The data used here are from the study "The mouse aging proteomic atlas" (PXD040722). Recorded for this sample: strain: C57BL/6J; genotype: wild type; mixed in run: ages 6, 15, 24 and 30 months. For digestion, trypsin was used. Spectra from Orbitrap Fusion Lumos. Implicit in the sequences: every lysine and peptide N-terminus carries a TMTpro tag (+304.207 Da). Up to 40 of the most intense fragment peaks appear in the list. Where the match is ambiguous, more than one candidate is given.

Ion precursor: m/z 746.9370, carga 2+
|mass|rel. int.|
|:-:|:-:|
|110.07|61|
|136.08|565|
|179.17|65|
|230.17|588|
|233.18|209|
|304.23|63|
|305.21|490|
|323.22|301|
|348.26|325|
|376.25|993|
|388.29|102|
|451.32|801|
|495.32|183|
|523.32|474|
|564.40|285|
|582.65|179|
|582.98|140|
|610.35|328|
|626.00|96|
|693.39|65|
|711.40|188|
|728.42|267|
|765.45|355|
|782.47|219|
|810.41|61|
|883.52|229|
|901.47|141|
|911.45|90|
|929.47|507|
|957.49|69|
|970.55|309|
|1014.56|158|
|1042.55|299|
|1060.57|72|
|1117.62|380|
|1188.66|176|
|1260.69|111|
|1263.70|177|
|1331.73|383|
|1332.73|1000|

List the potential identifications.
AFSTW[Dioxidation]LK (prob. 90%)

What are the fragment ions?
451.32 = y1 +K, 564.40 = y2 +L, 782.47 = y3 +W[Dioxidation], 883.52 = y4 +T, 970.55 = y5 +S, 1117.62 = y6 +F, 376.25 = b1 +A, 523.32 = b2 +F, 610.35 = b3 +S, 711.40 = b4 +T, 929.47 = b5 +W[Dioxidation], 1042.55 = b6 +L, 765.45 = y3-NH3, 693.39 = b4-H2O, 911.45 = b5-H2O, 348.26 = a1, 495.32 = a2, 901.47 = a5, 1014.56 = a6, 305.21 = whole tag

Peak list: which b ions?
b1, b2, b3, b4, b5 and b6.

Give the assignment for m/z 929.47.
The ion observed at m/z 929.47 is b5. It represents the first 5 residues (AFSTW), charge 1+.

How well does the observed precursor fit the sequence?
Computed m/z 746.9364, giving +0.8 ppm error.

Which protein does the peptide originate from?
Moesin (Msn, P26041), residues 54 to 60.